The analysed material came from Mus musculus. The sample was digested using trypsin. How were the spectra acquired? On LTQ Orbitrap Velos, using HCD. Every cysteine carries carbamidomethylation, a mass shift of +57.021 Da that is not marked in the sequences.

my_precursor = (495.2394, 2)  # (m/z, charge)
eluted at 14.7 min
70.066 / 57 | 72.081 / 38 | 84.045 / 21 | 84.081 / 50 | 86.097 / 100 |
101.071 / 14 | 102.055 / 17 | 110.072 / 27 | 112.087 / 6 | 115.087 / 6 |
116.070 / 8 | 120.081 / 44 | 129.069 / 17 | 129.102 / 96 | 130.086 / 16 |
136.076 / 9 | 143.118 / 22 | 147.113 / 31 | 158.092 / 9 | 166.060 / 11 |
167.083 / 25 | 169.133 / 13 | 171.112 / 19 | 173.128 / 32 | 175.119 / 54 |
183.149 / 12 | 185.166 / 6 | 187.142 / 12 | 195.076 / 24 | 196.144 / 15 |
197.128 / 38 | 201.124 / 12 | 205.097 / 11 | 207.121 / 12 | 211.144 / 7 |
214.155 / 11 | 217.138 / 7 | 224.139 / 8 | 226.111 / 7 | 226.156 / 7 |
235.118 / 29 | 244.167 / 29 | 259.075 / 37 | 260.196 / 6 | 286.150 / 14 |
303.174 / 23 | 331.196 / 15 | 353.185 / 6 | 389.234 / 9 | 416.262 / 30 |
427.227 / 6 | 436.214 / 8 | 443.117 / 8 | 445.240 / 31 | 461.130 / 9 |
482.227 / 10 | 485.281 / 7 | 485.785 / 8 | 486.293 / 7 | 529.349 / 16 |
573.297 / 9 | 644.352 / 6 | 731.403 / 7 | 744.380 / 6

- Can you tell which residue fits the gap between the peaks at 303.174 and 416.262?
  gap=113.088; residue=leucine or isoleucine (L/I); residue mass=113.084

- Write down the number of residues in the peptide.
  Its length is 8 residues.

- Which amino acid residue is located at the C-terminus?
  Arginine, i.e. R.

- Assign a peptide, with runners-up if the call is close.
  [Glu->pyro-Glu]-EM[Oxidation]SDIIQR
ID confidence: 90%
Other contenders: none

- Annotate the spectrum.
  {"a1": 84.045, "immonium L/I": 86.097, "immonium Q": 101.071, "immonium E": 102.055, "immonium R-17": 112.087, "y1-17": 158.092, "y1": 175.119, "b2-64": 195.076, "b2": 259.075, "y2-17": 286.150, "y2": 303.174, "y3": 416.262, "b4-18": 443.117, "b4": 461.130, "y4": 529.349, "y6": 731.403}

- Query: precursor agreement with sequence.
  Compared with the calculated m/z (495.2397), the error amounts to -0.5 ppm.